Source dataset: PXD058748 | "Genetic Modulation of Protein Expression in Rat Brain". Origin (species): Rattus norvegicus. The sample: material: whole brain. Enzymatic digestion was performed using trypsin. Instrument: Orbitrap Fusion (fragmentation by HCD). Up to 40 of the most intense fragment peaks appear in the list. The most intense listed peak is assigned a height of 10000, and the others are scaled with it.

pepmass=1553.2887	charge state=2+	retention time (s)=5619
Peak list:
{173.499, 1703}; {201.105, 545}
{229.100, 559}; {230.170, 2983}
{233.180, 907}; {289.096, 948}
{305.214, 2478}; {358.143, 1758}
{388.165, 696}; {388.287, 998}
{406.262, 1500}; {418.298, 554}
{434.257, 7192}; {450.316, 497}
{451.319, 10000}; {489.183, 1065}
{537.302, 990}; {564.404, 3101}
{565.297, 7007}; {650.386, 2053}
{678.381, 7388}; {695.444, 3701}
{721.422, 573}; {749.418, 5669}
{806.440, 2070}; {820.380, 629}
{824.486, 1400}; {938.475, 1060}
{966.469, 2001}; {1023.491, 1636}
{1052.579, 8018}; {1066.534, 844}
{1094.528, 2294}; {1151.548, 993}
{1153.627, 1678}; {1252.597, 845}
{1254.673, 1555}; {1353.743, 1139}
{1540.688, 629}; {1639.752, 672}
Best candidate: (tmtpro)-EMLAGC(cam)GAGTC(cam)QVIVTTPMEMLK(tmtpro) [99%]
Error: -2.2 ppm
Matched intensity: 91%
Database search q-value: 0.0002
From protein: Mitochondrial glutamate carrier 1 (Slc25a22, A0A0G2K5L2)
Organism: Rattus norvegicus
Measured neutral mass: 3104.563 Da
Assigned peaks: internal PM-CO = 201.105, internal PM = 229.100, internal C(cam)Q = 289.096, whole tag = 305.214, internal PME = 358.143, internal C(cam)QV = 388.165, a1 = 406.262, b1 = 434.257, y1 = 451.319, internal PMEM = 489.183, a2 = 537.302, y2 = 564.404, b2 = 565.297, a3 = 650.386, b3 = 678.381, y3 = 695.444, a4 = 721.422, b4 = 749.418, b5 = 806.440, y4 = 824.486, a6 = 938.475, b6 = 966.469, b7 = 1023.491, y6 = 1052.579, a8 = 1066.534, b8 = 1094.528, b9 = 1151.548, y7 = 1153.627, b10 = 1252.597, y8 = 1254.673, y9 = 1353.743, b12 = 1540.688, b13 = 1639.752